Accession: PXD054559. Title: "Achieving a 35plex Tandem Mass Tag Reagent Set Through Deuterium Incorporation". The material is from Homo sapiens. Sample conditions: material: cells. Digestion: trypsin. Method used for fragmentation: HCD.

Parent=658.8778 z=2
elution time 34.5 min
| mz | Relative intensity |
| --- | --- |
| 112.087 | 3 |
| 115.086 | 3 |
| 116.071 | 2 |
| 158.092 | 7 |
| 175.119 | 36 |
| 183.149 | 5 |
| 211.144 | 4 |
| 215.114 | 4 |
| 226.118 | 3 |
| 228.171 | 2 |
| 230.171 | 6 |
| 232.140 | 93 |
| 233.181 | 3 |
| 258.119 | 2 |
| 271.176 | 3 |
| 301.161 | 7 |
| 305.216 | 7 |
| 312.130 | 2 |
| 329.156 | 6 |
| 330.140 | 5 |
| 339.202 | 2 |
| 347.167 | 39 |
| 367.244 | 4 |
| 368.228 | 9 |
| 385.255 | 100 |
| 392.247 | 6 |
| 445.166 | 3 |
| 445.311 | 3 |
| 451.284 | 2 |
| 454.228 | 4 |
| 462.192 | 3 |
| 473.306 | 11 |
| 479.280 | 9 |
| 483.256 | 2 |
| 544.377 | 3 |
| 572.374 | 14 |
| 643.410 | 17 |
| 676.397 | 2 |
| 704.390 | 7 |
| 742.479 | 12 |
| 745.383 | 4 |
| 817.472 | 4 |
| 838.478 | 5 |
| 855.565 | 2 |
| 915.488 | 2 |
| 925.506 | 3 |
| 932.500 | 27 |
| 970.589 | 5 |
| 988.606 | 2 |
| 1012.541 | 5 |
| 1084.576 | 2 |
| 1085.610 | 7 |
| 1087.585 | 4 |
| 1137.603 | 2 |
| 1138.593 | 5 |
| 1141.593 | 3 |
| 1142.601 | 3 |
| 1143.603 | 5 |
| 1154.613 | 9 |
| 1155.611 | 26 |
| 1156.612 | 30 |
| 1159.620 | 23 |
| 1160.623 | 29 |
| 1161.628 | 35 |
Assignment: [TMTpro]-SSPQLDPLR
Assignment confidence: 99%
Mods: a TMTpro tag on the N-terminus | Chemical formula: C51[13C]7H98N14[15N]2O18 | Theoretical neutral mass: 1315.7421 Da | Precursor error: -0.8 ppm | Bonds covered: 6 of 8 | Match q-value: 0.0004 | From protein: Protein LSM14 homolog A (LSM14A, Q8ND56) | Protein positions: 182-190 | Observed mass: 1315.741 Da | Residues whose order the peaks leave open: P3-Q4, P7-L8
Peak assignments: {"175.12": "y1", "385.26": "y3", "838.48": "y7", "925.51": "y8", "392.25": "b1", "479.28": "b2", "704.39": "b4", "817.47": "b5", "932.50": "b6", "158.09": "y1-NH3", "271.18": "y2-NH3", "367.24": "y3-H2O", "368.23": "y3-NH3", "483.26": "y4-NH3", "451.28": "a2", "676.40": "a4", "339.20": "int PQL", "454.23": "int PQLD", "112.09": "Imm-R-NH3", "305.22": "whole tag"}